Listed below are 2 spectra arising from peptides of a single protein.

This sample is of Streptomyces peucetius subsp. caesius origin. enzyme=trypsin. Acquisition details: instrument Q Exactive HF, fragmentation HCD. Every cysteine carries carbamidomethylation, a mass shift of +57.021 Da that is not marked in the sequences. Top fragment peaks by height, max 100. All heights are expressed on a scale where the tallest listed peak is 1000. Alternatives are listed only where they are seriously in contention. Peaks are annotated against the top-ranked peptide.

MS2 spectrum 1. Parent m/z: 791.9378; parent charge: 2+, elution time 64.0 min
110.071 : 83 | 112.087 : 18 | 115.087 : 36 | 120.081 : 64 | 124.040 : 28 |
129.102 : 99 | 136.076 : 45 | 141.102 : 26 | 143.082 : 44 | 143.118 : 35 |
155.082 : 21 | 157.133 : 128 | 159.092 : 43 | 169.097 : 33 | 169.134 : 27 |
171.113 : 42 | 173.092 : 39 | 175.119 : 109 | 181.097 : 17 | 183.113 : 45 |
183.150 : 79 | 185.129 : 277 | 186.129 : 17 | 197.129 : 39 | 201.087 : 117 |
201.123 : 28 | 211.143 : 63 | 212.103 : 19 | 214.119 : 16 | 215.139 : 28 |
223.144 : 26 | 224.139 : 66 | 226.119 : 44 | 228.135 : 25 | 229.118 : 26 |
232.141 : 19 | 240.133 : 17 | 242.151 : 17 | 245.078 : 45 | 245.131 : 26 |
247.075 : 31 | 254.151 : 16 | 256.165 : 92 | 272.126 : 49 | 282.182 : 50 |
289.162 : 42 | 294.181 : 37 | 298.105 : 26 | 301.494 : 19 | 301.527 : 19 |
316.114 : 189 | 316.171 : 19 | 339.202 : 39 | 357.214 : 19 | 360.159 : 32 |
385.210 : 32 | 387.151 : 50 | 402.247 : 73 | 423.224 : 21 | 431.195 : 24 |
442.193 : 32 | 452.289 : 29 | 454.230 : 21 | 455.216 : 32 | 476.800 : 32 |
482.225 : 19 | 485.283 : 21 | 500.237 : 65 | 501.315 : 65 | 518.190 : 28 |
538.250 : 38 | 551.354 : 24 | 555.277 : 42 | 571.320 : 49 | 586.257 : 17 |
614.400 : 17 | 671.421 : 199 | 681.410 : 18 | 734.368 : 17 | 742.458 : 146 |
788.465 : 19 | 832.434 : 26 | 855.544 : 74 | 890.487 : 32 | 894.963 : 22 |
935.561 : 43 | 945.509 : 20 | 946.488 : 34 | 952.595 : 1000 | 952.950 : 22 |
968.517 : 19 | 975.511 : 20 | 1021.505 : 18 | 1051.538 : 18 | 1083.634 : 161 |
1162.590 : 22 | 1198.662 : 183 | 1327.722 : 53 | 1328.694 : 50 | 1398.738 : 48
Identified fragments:
112.09	imm(R-NH3)
115.09	internal-AA-CO
143.08	internal-AA
143.12	internal-GL-CO
157.13	a2
171.11	internal-GL
173.09	internal-AE-CO
175.12	y1
183.15	internal-PL-CO
185.13	b2
201.09	internal-AE
211.14	internal-PL
228.14	internal-LN
242.15	internal-LAG
245.08	internal-ED
247.08	internal-DM
256.17	b3
272.13	internal-AAE
282.18	internal-PLA
289.16	y2
298.11	internal-AED-H2O
316.11	internal-AED
339.20	internal-PLAG
357.21	a4
385.21	b4
387.15	internal-AAED
402.25	y3
452.29	internal-PLAGL
476.80	y9 2+
482.23	b5-H2O
500.24	b5
501.32	y4
551.35	internal-PLAGLV
614.40	y5
671.42	y6
742.46	y7
855.54	y8
935.56	y9-NH3
952.60	y9
1083.63	y10
1198.66	y11
1398.74	y13
Match: LAAEDMPLAGLVLNR, probability 99%

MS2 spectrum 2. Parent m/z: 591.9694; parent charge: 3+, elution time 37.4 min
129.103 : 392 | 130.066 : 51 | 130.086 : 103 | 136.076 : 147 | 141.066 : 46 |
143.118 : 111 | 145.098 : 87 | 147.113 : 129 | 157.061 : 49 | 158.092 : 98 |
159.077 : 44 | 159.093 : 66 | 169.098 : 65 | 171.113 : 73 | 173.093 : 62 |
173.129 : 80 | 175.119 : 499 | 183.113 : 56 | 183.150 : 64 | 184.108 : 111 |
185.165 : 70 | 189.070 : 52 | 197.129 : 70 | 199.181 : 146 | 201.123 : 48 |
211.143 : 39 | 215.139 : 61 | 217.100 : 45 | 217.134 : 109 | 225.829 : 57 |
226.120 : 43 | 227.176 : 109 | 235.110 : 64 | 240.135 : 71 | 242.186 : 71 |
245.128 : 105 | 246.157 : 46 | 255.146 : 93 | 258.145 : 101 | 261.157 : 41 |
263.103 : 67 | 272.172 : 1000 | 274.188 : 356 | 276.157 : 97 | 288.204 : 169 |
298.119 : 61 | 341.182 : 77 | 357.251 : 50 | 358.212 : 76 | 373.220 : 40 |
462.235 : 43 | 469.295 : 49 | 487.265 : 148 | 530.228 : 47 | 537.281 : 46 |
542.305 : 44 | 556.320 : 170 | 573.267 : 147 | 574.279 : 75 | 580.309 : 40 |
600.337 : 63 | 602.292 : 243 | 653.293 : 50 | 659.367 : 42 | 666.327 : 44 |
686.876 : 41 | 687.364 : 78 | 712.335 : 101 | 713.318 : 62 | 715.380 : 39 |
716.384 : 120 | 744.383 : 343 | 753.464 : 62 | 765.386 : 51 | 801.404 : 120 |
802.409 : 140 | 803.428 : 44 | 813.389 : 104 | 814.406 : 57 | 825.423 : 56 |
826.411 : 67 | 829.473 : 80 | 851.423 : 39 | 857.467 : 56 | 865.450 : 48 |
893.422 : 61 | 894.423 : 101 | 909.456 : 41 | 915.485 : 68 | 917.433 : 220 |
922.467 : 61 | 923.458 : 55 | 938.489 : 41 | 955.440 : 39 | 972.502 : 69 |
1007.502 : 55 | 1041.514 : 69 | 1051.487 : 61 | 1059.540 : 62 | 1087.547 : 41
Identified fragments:
158.09	y1-NH3
175.12	y1
255.15	y2-NH3
272.17	y2
373.22	y3
469.30	b4
487.27	y4
556.32	b5
602.29	y5
659.37	a6
687.36	b6
715.38	y6
744.38	b7
802.41	y7
829.47	a8
857.47	b8
917.43	y8
972.50	b9
1041.51	b10-H2O
1059.54	b10
1087.55	y10
Match: RLAQSMGIDSLDNTPR, probability 99%

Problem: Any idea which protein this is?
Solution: ArsA family ATPase (OGH68_20020, A0ABY6IC39).

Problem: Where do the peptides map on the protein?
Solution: RLAQSMGIDSLDNTPR (61-76), LAAEDMPLAGLVLNR (291-305).

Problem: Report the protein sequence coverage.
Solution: Coverage: 31 of 472 residues, 7%.